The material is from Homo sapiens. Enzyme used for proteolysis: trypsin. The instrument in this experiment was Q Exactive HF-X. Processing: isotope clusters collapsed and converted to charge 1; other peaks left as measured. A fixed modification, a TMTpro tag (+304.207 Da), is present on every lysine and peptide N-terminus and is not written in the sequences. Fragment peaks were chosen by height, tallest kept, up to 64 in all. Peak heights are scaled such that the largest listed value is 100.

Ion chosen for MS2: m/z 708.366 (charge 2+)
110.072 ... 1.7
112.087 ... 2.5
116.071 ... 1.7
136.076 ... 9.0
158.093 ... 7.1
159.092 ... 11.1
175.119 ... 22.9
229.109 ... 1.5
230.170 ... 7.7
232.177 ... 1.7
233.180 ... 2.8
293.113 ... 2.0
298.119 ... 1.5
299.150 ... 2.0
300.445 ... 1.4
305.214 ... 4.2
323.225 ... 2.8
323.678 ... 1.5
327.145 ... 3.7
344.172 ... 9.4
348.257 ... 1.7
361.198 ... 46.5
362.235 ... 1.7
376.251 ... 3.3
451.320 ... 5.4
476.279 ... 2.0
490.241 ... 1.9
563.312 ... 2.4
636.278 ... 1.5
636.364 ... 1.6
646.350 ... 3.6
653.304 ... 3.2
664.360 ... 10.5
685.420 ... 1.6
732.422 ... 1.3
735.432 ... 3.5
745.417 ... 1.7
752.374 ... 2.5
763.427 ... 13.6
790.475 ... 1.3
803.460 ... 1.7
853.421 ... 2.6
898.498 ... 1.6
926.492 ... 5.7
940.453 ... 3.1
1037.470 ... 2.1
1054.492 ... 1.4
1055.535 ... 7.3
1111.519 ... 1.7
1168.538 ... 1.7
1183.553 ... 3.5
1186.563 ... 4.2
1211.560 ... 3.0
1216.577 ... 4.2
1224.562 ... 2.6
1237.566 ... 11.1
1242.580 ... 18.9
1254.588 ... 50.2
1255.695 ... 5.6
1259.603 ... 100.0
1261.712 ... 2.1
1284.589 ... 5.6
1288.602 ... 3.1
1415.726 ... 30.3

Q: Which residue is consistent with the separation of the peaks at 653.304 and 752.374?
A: Taking the difference yields 99.070, in agreement with valine (V), residue mass 99.068.

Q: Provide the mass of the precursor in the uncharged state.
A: Neutral mass = 2 × (m/z − 1.00728) = 1414.717 Da.

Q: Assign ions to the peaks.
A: y1 at 175.119 | y2 at 361.198 | y3 at 490.241 | y4 at 653.304 | y5 at 752.374 | y6 at 853.421 | y7 at 940.453 | y8 at 1054.492 | b1 at 362.235 | b2 at 476.279 | b3 at 563.312 | b4 at 664.360 | b5 at 763.427 | b6 at 926.492 | b7 at 1055.535 | y1-NH3 at 158.093 | y2-NH3 at 344.172 | y4-NH3 at 636.278 | y8-NH3 at 1037.470 | b4-H2O at 646.350 | b5-H2O at 745.417 | a4 at 636.364 | a5 at 735.432 | a6 at 898.498 | precursor at 1415.726 | immonium R-NH3 at 112.087 | immonium Y at 136.076 | immonium W at 159.092 | whole tag at 305.214

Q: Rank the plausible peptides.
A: GNSTVYEWR, probability 99%

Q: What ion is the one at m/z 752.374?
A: That's y5 at m/z 752.374, in other words the last 5 residues (VYEWR), charge 1+.

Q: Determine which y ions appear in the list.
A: y1, y2, y3, y4, y5, y6, y7 and y8.

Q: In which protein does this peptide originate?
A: CDK5 regulatory subunit-associated protein 3 (CDK5RAP3, Q96JB5), residues 234 to 242.

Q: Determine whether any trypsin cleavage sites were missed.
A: Count: 0.